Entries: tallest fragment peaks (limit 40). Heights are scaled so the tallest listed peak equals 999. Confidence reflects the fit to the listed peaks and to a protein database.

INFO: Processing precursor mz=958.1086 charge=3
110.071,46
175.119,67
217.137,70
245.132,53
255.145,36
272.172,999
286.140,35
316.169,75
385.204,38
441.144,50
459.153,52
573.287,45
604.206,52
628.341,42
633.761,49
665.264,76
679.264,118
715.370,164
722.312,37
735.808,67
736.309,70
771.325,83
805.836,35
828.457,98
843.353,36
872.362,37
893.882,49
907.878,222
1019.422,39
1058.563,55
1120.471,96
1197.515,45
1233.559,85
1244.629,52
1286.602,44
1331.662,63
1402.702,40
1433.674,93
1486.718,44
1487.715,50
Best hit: C[Pyro-carbamidomethyl]DLSYLHTSHC[Carbamidomethyl]LASGEVMISALGDPR
Estimated confidence: 0.70
Lower-ranked matches: another sequence or form, 0.30
Precursor neutral mass: 2871.304 Da
Marked peaks: y2+ (272.172) | b16++ (907.878) | y7+ (715.370) | b11++ (679.264) | y8+ (828.457) | b13++ (771.325) | b12++ M+1 (736.309) | internal-MI-CO (217.137) | b12++ (735.808) | y1+ (175.119) | y13+ (1331.662) | y10+ (1058.563) | internal-MI (245.132) | b5-H2O+ (604.206) | y12+ (1244.629) | b4+ (459.153) | b4-H2O+ (441.144) | Imm-H (110.071) | y6+ (628.341) | y14+ (1402.702) | b7+ (872.362) | y2-NH3+ (255.145) | b15++ (843.353) | b14-H2O++ (805.836) | internal-GEV (286.140)

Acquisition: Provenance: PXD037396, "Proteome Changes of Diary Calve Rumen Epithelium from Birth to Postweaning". Species of origin: Bos taurus. Conditions of this sample: strain: Holstein; material: rumen epithelium. Enzyme: trypsin. For these measurements the instrument was Q Exactive HF and fragmentation was done by HCD.